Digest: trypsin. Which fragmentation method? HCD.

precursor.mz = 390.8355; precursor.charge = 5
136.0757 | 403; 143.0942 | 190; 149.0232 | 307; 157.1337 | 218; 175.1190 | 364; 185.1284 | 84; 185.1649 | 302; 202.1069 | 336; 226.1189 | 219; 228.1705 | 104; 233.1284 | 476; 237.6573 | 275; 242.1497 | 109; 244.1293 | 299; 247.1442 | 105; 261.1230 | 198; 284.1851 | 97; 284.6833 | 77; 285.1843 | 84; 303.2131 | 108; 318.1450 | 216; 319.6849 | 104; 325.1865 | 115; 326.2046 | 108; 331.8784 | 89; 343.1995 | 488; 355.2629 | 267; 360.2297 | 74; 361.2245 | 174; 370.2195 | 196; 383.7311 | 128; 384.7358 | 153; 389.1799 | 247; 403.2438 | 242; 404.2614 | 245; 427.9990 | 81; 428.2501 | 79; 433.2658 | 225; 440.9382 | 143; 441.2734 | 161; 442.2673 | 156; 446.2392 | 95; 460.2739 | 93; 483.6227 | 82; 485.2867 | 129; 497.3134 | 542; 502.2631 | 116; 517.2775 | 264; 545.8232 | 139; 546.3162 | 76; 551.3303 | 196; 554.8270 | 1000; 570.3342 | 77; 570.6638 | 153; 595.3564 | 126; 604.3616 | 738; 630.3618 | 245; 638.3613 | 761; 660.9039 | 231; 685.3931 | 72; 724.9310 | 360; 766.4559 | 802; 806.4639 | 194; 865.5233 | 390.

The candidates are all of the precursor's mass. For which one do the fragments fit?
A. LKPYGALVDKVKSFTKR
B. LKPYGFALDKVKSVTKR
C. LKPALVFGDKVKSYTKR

Answer: A
Match counts for b and y ions: 23 for A, 7 for B and 5 for C.

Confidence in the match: 0.99
Interpreted peaks: 136.0757 imm. Y, 157.1337 int. AL-CO, 175.1190 y1, 185.1284 int. AL, 228.1705 int. KV, 233.1284 int. PY-CO, 242.1497 int. GAL, 244.1293 int. DK, 261.1230 int. PY, 303.2131 y2, 318.1450 int. PYG, 319.6849 y5++, 331.8784 y8+++, 343.1995 int. VDK, 370.2195 y9+++, 383.7311 y6++, 389.1799 int. PYGA, 403.2438 y10+++, 404.2614 y3, 433.2658 y7++, 440.9382 y11+++, 441.2734 y11+++ isotope, 442.2673 int. VDKV, 446.2392 int. KPYG, 483.6227 y13+++, 497.3134 y8++, 502.2631 int. PYGAL, 545.8232 y9-H2O++, 546.3162 y9-NH3++, 551.3303 y4, 554.8270 y9++, 570.3342 y15+++, 570.6638 y15+++ isotope, 595.3564 y10-H2O++, 604.3616 y10++, 630.3618 b6, 638.3613 y5, 660.9039 y11++, 724.9310 y13++, 766.4559 y6, 806.4639 y14++, 865.5233 y7